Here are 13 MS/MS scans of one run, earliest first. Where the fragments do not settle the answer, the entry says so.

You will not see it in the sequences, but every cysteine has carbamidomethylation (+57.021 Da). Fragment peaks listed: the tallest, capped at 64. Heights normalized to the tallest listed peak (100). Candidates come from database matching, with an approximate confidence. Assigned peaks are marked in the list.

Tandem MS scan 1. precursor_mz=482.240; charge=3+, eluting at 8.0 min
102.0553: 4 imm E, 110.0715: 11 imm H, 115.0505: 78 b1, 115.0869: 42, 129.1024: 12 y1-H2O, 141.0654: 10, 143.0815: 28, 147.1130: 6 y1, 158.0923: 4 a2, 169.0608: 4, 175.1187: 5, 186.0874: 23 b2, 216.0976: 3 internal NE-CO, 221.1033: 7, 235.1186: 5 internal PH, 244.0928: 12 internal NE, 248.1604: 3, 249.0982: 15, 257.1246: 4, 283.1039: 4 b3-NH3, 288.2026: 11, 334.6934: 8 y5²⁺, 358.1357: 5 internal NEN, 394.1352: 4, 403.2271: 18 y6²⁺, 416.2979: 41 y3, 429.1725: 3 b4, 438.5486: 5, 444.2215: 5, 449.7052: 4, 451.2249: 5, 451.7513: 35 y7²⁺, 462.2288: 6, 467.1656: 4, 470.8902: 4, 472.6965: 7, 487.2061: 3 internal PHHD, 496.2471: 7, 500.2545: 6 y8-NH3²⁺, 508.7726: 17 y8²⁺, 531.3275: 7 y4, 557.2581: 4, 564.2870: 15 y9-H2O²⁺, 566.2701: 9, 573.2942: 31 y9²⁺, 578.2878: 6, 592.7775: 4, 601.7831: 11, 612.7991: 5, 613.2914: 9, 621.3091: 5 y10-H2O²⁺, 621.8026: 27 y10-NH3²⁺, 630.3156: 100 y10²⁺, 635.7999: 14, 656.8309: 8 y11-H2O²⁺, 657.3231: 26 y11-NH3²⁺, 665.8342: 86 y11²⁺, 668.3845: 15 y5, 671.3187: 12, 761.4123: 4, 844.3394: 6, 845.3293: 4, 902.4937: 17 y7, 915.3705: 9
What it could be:
  (carb)-AANENPHHDIRK	0.99
Mods: carbamylation on the N-terminus
Monoisotopic mass: 1443.6967 Da
Bonds covered: 10 of 11

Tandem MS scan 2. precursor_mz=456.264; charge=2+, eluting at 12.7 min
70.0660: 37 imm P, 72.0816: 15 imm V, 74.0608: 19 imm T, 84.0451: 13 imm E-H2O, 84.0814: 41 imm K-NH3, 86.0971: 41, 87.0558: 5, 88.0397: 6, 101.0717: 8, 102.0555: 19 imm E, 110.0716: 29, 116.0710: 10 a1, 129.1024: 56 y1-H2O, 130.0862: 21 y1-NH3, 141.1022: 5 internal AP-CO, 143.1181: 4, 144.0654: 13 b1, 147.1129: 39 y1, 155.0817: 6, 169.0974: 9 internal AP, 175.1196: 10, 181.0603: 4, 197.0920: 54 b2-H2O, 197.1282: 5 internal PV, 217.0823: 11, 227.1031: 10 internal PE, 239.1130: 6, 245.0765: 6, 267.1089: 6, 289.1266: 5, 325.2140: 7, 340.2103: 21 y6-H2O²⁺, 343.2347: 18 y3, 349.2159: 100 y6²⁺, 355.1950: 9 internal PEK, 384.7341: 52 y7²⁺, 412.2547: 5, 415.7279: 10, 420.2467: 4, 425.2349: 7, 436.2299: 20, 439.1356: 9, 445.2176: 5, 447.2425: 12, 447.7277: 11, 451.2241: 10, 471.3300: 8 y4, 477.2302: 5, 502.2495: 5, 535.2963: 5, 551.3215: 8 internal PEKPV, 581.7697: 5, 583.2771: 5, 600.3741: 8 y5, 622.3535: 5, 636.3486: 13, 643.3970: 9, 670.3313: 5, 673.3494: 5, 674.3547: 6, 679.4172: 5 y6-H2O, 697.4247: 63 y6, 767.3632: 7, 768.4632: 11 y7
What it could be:
  (ac)-TAPEKPVK	0.99
Mods: acetylation on the N-terminus
Monoisotopic mass: 910.5124 Da
Bonds covered: 6 of 7

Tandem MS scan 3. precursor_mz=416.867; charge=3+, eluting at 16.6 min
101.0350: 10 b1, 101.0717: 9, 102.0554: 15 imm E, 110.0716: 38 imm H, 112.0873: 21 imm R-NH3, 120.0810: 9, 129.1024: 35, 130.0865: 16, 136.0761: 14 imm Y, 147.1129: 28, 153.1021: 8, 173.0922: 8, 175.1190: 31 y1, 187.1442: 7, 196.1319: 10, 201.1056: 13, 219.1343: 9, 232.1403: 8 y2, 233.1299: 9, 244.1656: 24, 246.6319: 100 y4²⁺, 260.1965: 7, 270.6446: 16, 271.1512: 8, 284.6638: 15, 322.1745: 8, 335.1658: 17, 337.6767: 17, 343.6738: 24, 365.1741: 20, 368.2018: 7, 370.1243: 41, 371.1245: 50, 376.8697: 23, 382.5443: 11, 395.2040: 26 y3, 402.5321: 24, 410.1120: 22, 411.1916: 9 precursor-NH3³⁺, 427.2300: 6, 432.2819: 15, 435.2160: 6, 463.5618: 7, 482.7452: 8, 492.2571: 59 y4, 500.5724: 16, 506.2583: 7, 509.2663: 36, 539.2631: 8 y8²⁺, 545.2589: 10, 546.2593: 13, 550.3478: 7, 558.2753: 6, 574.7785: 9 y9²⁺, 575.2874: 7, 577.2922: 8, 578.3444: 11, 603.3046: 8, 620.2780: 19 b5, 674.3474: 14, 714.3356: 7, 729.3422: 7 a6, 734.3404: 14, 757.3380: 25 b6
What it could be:
  (carb)-GAYREHPYGR	0.99
Mods: carbamylation on the N-terminus
Monoisotopic mass: 1247.5796 Da
Bonds covered: 7 of 9

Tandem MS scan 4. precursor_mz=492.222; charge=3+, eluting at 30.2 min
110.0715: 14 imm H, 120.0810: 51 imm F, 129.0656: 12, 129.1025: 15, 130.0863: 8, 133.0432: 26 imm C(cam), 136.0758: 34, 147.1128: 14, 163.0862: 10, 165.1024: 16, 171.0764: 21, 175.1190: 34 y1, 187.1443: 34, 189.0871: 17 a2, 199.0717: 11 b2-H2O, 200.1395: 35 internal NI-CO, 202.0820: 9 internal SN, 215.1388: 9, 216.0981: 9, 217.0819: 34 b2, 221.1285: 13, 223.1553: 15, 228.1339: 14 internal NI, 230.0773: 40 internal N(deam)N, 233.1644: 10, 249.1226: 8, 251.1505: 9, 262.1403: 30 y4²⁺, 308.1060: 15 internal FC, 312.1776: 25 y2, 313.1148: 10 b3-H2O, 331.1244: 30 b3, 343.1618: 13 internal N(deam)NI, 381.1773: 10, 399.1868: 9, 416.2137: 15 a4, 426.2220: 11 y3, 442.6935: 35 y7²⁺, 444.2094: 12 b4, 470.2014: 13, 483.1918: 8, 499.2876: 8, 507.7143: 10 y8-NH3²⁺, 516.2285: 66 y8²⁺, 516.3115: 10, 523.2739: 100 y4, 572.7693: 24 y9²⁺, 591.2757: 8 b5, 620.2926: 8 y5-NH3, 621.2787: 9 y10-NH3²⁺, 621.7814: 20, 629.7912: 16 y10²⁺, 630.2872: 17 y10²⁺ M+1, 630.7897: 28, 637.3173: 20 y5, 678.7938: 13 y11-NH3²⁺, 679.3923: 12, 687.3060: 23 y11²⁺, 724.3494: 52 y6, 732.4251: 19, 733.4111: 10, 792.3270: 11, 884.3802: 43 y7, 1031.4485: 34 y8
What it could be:
  TN(deam)NIFCSNPNHR	0.65
  TNN(deam)IFCSNPNHR	0.30

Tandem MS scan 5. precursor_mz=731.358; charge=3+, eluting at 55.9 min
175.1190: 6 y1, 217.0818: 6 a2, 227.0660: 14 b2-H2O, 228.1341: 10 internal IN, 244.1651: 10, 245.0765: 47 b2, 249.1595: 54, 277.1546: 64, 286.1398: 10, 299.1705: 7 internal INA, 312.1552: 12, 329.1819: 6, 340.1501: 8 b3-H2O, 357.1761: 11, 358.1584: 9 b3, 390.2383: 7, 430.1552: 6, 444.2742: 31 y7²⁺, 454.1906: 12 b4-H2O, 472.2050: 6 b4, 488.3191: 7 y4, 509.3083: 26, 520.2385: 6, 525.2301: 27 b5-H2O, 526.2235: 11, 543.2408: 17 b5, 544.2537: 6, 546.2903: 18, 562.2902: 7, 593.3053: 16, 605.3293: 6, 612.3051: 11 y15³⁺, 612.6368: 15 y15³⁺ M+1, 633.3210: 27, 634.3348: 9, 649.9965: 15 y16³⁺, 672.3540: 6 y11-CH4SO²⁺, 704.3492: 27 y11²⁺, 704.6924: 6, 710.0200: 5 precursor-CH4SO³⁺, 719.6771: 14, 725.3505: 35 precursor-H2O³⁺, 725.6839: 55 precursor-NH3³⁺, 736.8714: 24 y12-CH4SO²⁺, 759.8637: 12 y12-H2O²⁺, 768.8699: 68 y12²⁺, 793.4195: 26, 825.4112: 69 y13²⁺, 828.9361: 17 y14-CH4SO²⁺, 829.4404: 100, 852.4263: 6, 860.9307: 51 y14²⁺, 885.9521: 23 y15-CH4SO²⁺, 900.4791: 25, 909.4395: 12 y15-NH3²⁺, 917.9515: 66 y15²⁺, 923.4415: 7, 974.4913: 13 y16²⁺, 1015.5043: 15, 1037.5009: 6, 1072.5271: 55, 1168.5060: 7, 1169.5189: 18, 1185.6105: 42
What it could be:
  EDINAIEM(ox)EEDKRDLISR	0.99
Mods: oxidation on M8
Monoisotopic mass: 2191.0427 Da
Bonds covered: 9 of 17

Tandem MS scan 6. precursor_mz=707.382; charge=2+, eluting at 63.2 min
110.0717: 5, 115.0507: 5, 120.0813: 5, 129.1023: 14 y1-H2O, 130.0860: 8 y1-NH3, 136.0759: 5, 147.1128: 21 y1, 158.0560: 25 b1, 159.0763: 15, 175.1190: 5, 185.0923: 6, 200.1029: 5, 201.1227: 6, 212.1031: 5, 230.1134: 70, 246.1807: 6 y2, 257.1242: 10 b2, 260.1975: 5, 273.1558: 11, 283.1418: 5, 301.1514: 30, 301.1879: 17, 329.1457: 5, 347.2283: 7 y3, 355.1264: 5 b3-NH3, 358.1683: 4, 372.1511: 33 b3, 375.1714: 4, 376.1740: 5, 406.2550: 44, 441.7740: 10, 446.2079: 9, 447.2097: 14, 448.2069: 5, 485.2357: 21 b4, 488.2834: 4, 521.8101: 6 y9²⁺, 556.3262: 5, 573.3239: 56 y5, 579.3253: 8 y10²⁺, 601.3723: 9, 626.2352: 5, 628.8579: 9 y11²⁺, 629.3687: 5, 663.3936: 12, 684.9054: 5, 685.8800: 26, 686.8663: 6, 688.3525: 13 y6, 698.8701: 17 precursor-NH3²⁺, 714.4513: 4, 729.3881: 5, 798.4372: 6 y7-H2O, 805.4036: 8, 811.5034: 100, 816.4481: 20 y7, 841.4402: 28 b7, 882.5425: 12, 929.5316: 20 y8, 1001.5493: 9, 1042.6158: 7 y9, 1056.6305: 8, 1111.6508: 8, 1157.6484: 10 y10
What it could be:
  (carb)-NVDILKDPETVK	0.99
Mods: carbamylation on the N-terminus
Monoisotopic mass: 1412.7511 Da
Bonds covered: 10 of 11

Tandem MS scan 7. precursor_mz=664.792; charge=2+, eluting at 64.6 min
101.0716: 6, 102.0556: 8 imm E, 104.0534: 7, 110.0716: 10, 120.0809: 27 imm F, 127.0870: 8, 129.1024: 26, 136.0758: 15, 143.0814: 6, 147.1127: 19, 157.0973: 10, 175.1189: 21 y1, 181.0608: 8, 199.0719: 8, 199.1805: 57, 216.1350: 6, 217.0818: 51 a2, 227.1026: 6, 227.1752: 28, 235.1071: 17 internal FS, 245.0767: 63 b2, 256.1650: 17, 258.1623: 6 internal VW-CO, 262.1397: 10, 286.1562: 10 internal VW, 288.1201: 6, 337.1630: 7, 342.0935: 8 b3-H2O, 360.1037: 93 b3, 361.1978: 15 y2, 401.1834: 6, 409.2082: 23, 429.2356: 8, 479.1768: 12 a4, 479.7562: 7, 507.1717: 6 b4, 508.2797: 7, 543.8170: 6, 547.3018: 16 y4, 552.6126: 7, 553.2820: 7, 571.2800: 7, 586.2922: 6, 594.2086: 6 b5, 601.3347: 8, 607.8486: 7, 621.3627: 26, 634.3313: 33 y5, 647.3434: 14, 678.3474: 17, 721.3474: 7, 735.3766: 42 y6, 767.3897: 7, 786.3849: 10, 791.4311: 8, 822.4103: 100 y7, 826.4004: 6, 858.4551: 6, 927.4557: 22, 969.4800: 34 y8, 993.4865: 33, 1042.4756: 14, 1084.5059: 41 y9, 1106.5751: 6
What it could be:
  DEDFSTSSVWR	0.99
Mods: none
Monoisotopic mass: 1327.5681 Da
Bonds covered: 8 of 10

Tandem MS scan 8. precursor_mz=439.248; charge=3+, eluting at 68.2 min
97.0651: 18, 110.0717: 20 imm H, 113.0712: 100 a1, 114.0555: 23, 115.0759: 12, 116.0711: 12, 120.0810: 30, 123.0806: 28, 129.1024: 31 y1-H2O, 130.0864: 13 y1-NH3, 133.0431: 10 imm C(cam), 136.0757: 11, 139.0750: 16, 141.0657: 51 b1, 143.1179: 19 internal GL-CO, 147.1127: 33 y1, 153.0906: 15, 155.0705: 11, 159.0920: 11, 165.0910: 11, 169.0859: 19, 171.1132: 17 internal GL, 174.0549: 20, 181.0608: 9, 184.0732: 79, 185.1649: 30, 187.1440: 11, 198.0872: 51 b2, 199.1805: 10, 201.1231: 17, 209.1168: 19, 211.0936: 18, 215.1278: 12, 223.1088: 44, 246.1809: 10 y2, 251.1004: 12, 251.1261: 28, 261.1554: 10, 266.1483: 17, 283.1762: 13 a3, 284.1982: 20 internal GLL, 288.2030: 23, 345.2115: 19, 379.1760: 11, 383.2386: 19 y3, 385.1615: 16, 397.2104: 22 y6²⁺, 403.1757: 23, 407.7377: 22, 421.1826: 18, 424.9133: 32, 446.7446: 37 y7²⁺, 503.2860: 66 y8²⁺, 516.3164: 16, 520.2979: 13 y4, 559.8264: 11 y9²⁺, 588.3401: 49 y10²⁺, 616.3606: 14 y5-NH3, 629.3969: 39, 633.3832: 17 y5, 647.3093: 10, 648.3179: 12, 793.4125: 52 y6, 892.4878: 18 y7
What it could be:
  (carb)-PGLLVCLHHVK	0.99
Mods: carbamylation on the N-terminus
Monoisotopic mass: 1314.7231 Da
Bonds covered: 10 of 10

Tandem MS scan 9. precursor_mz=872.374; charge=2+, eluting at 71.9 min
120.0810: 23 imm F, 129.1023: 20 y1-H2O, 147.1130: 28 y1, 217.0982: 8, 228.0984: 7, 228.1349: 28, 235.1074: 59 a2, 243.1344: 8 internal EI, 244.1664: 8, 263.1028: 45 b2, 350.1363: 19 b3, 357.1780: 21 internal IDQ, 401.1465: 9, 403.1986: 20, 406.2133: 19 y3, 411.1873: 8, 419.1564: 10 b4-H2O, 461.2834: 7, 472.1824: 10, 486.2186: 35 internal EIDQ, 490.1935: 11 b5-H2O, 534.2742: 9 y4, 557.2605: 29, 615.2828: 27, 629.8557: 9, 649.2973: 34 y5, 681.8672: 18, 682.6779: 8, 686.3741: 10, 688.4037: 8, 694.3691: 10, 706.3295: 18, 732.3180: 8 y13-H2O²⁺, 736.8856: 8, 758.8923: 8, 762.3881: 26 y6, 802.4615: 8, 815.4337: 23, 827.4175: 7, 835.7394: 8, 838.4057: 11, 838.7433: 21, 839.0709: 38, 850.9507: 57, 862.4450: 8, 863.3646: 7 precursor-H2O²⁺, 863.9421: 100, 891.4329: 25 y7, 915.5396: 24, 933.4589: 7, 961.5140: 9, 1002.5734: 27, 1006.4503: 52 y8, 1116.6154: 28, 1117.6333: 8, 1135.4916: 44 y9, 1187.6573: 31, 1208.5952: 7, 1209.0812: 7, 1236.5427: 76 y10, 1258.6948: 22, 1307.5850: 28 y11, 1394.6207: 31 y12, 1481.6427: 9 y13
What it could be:
  N(deam)FSSATEDEIDQCVK	0.99
Mods: deamidation on N1
Monoisotopic mass: 1742.7305 Da
Bonds covered: 12 of 14

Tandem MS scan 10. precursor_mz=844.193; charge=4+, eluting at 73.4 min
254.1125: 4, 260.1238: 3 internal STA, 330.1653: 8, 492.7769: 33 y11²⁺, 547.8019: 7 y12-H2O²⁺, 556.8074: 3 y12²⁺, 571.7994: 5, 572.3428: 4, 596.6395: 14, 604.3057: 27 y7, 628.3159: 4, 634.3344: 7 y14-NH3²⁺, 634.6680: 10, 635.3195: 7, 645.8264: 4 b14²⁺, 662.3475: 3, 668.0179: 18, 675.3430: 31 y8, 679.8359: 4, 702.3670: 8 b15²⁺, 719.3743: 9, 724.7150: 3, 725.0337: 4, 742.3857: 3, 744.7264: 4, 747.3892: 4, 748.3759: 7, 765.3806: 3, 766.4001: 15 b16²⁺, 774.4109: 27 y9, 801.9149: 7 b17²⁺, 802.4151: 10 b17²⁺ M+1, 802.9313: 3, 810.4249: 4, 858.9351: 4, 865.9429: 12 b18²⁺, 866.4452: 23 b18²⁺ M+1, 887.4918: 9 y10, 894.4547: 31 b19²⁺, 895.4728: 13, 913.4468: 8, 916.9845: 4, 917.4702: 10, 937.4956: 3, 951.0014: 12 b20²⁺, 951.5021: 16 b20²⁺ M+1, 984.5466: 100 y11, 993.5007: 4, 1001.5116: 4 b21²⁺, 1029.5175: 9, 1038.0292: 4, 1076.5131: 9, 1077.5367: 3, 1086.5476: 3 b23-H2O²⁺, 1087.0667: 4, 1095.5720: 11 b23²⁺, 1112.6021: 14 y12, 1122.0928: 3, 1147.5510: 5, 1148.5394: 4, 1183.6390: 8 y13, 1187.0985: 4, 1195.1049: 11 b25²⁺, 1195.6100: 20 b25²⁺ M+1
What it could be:
  APPSSSVTGAHVAQIQAQGITSTAQPLVAGTANGGK isolated at M+1	0.90
Mods: none
Monoisotopic mass: 3371.7433 Da
Bonds covered: 15 of 35

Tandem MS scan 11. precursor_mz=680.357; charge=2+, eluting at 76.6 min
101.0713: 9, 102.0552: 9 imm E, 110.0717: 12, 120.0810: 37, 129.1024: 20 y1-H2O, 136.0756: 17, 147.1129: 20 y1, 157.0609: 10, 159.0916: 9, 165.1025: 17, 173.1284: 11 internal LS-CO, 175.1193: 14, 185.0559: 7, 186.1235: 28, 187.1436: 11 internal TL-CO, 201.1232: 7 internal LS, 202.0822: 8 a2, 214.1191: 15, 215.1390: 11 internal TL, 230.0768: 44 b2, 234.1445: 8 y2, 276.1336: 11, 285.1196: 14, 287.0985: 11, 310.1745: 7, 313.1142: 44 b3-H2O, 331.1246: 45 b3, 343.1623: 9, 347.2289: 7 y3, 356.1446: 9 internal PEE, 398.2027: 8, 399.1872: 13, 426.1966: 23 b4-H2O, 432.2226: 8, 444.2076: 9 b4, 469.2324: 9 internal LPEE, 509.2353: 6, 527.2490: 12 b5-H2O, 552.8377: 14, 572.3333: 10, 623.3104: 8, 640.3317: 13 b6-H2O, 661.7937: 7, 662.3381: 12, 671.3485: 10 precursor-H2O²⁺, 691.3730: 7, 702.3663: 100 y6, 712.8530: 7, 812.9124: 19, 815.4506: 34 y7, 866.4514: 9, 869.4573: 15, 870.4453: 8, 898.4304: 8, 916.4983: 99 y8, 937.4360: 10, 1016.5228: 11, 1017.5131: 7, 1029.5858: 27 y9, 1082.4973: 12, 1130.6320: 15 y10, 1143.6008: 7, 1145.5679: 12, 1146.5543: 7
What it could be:
  N(deam)NTLTLPEELSK	0.80
  NN(deam)TLTLPEELSK	0.15

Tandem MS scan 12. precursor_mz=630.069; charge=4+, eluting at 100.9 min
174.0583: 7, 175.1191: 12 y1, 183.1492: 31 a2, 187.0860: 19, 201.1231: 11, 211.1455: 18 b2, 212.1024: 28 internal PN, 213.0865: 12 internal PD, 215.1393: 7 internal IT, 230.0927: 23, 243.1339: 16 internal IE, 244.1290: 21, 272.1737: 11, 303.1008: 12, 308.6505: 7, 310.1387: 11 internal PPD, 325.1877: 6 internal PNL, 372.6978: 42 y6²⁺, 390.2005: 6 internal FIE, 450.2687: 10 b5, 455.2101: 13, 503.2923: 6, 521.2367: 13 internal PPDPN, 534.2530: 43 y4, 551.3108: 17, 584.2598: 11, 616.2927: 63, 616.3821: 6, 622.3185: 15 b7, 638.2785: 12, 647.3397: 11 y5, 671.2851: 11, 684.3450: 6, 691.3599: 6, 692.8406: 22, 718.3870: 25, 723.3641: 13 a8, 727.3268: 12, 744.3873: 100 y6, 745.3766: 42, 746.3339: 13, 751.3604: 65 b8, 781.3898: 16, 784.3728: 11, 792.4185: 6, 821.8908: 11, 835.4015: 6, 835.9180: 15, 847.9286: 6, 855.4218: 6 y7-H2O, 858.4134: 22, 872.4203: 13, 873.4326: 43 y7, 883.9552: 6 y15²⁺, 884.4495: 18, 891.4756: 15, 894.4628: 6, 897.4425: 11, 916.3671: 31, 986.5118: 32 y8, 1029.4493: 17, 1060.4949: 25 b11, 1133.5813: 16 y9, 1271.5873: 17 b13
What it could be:
  LPPAAGDEPPDPNLFIEPITEER	0.99
Mods: none
Monoisotopic mass: 2516.2435 Da
Bonds covered: 13 of 22

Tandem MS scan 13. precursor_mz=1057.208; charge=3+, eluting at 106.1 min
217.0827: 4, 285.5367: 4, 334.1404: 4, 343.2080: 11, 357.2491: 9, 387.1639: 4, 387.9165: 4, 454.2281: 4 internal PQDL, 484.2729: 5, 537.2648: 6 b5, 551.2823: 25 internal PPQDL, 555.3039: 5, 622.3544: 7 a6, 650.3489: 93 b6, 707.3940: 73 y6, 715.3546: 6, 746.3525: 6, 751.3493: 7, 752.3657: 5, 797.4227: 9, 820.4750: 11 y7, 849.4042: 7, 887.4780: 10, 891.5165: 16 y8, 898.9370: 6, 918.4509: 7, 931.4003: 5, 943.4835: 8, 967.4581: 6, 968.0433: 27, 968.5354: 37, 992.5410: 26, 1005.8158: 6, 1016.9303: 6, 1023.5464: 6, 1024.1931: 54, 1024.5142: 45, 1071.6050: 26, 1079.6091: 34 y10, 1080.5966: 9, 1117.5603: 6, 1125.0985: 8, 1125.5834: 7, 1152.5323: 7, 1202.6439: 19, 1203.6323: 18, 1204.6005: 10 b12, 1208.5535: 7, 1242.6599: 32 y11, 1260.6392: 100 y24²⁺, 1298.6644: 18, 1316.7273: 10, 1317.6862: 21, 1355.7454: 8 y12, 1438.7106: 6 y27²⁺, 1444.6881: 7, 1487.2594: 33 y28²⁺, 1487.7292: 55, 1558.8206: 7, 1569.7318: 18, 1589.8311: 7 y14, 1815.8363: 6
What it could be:
  VPPQDLPPTATSSSMASFLYSTALPNHAIR	0.90
Mods: none
Monoisotopic mass: 3168.5914 Da
Bonds covered: 12 of 29

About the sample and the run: The analysed material came from Homo sapiens. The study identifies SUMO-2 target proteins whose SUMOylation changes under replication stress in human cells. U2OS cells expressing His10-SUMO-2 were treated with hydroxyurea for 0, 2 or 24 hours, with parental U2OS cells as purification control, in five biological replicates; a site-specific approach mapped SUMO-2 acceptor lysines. Protein digestion was performed with trypsin. Spectra were acquired by HCD fragmentation.